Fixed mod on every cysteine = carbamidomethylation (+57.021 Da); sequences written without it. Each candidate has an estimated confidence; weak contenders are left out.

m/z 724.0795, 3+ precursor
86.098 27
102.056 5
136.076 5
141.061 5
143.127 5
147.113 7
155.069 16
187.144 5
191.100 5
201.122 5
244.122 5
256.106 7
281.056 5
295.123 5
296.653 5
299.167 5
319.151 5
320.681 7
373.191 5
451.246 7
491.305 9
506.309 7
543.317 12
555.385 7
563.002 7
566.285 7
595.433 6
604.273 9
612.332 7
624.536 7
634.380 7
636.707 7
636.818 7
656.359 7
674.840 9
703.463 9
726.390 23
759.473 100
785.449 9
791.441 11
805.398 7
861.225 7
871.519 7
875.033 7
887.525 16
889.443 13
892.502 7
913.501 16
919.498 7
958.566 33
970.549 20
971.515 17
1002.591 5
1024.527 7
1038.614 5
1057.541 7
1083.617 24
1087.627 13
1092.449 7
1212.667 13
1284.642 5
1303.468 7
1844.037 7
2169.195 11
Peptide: YPGILAGIQGLEAQGFPVLVK (prob. 90%)
Formula: C103H164N24O27
Theoretical neutral mass: 2169.2198 Da
Error: -1.4 ppm
Explained intensity: 43%
Observed mass: 2169.217 Da
Residues the ladder does not order: Y1-I8, G15-F16, P17-V20
Matched peaks:
- 147.113: y1+
- 555.385: y5+
- 759.473: y7+
- 887.525: y8+
- 958.566: y9+
- 1087.627: y10+
- 785.449: b8+
- 913.501: b9+
- 970.549: b10+
- 1083.617: b11+
- 1212.667: b12+
- 86.098: L/I immonium
- 102.056: E immonium
- 136.076: Y immonium

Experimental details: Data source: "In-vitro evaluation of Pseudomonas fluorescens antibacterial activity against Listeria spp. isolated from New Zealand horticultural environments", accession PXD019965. Sample from Pseudomonas fluorescens. Pseudomonas fluorescens isolates from an apple packhouse that inhibit Listeria on solid media were profiled by whole-cell lysate proteomics to compare secretion system proteins, especially the type VI secretion system, among strains. Four strains were analysed. Experimental condition: material: cells; medium: BHI broth; time: 24 h growth; extract: whole-cell lysate, tryptic digest. For digestion, trypsin was used. Acquisition was done on TripleTOF 6600.